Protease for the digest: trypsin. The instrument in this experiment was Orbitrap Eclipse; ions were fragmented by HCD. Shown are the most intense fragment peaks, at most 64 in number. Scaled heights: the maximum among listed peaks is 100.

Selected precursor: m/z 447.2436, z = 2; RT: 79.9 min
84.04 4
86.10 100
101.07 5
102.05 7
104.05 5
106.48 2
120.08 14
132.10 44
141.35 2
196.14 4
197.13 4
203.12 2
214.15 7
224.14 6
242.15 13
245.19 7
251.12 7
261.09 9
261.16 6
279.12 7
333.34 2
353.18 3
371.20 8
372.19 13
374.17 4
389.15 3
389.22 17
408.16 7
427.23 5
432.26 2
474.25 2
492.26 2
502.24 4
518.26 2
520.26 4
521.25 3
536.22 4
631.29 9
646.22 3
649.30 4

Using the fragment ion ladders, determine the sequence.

The precursor at m/z 447.2436 with charge 2+ has a neutral mass of 892.473 Da.

Stepping through the b ions from the N-terminus, beginning from a proton (1.007):
b2 242.15: +241.14 = a gap that could be L/I + Q
b3 389.22: +147.07 = F
b4 520.26: +131.04 = M
b5 649.30: +129.04 = E
Step from the final b ion to the whole peptide (MH+ - H2O): 226.17 = tentatively L/I + L/I

These singly charged ions give only part of the sequence: <gap 241.14>FME<gap 226.17>.

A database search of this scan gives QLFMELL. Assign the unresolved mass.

241.14 = QL (calculated 241.143)
226.17 = LL (calculated 226.168)
Total: 892.473 Da calculated, 892.473 Da from the precursor.

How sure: 95%
Annotated peaks: 84.04 (immonium E-H2O), 86.10 (immonium L/I), 101.07 (a1), 102.05 (immonium E), 104.05 (immonium M), 120.08 (immonium F), 132.10 (y1), 214.15 (a2), 224.14 (b2-H2O), 242.15 (b2), 245.19 (y2), 251.12 (internal-FM-CO), 261.09 (internal-ME), 261.16 (internal-LF), 279.12 (internal-FM), 371.20 (b3-H2O), 372.19 (b3-NH3), 374.17 (internal-MEL), 389.22 (b3), 408.16 (internal-FME), 492.26 (a4), 520.26 (b4), 631.29 (b5-H2O), 649.30 (b5)